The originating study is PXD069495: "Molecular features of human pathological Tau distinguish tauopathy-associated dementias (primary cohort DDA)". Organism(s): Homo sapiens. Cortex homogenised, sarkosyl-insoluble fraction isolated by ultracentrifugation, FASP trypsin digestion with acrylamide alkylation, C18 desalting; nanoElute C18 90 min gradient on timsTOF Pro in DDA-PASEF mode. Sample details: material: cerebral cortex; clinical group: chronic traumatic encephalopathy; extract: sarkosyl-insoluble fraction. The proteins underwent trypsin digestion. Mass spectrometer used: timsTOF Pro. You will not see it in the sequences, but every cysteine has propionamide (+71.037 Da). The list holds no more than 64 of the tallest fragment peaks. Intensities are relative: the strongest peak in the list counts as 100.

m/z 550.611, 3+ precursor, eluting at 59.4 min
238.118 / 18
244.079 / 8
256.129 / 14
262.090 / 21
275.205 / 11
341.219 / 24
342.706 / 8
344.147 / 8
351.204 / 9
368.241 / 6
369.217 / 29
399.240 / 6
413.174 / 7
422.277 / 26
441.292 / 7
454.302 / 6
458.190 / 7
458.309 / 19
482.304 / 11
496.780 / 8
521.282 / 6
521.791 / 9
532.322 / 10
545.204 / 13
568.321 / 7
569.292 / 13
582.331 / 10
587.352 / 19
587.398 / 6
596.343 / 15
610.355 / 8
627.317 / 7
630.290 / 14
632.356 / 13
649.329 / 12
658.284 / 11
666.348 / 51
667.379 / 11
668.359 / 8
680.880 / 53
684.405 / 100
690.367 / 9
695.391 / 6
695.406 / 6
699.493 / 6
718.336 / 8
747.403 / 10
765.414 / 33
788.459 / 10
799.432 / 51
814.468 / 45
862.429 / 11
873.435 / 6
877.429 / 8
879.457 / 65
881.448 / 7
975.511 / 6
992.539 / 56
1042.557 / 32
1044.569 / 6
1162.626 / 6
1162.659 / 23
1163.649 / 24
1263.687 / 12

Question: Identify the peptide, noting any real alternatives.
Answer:
1. DCPTGILNVDEFKK	0.99

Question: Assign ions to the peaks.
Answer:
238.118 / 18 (int PTG-H2O)
244.079 / 8 (none)
256.129 / 14 (int PTG)
262.090 / 21 (a2)
275.205 / 11 (y2)
341.219 / 24 (int ILN)
342.706 / 8 (none)
344.147 / 8 (int VDE)
351.204 / 9 (none)
368.241 / 6 (none)
369.217 / 29 (none)
399.240 / 6 (none)
413.174 / 7 (none)
422.277 / 26 (y3)
441.292 / 7 (none)
454.302 / 6 (none)
458.190 / 7 (int NVDE)
458.309 / 19 (none)
482.304 / 11 (none)
496.780 / 8 (y8++)
521.282 / 6 (none)
521.791 / 9 (none)
532.322 / 10 (none)
545.204 / 13 (b5)
568.321 / 7 (none)
569.292 / 13 (none)
582.331 / 10 (none)
587.352 / 19 (none)
587.398 / 6 (none)
596.343 / 15 (int PTGILN)
610.355 / 8 (none)
627.317 / 7 (none)
630.290 / 14 (a6)
632.356 / 13 (y11++)
649.329 / 12 (y5-NH3)
658.284 / 11 (b6)
666.348 / 51 (y5)
667.379 / 11 (none)
668.359 / 8 (none)
680.880 / 53 (y12++)
684.405 / 100 (none)
690.367 / 9 (none)
695.391 / 6 (none)
695.406 / 6 (none)
699.493 / 6 (none)
718.336 / 8 (none)
747.403 / 10 (y6-H2O)
765.414 / 33 (y6)
788.459 / 10 (none)
799.432 / 51 (none)
814.468 / 45 (none)
862.429 / 11 (y7-NH3)
873.435 / 6 (none)
877.429 / 8 (none)
879.457 / 65 (y7)
881.448 / 7 (none)
975.511 / 6 (y8-NH3)
992.539 / 56 (y8)
1042.557 / 32 (none)
1044.569 / 6 (none)
1162.626 / 6 (none)
1162.659 / 23 (y10)
1163.649 / 24 (none)
1263.687 / 12 (y11)

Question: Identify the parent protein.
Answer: Neuron-specific calcium-binding protein hippocalcin (HPCA, P84074), residues 37 to 50.

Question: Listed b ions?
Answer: b5 and b6.

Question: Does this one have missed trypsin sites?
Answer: Count: 1. Location: after K13.

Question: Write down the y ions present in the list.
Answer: y2, y3, y5, y6, y7, y8, y10, y11 and y12.